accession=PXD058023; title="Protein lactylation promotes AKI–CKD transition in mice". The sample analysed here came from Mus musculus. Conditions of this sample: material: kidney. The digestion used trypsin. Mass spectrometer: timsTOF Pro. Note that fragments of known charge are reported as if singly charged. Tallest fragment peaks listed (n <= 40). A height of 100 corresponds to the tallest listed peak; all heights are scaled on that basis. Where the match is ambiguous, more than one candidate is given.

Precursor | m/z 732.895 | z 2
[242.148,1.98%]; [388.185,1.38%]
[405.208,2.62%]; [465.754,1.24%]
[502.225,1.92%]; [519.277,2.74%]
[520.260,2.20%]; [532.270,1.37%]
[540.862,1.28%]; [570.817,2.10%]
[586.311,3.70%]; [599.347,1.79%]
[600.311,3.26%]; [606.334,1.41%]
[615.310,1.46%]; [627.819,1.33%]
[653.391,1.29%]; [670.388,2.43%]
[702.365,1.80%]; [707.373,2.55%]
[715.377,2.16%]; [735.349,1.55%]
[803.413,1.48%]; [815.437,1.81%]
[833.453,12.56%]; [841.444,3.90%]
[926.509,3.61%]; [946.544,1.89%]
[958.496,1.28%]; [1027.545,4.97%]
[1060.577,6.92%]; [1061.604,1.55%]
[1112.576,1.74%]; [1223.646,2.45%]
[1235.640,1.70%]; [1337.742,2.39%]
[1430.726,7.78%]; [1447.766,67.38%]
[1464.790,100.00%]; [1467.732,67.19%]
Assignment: QLYNIYAK(+86.04)HTK (0.35)
Fragment annotation: {"b2": 242.148, "b3-NH3": 388.185, "b3": 405.208, "b4-NH3": 502.225, "b8-NH3++": 532.270, "y4": 599.347, "b9-H2O++": 600.311, "b5-NH3": 615.310, "y5": 670.388, "y6-H2O": 815.437, "y6": 833.453, "y7": 946.544, "y8": 1060.577, "y9": 1223.646, "precursor": 1464.790}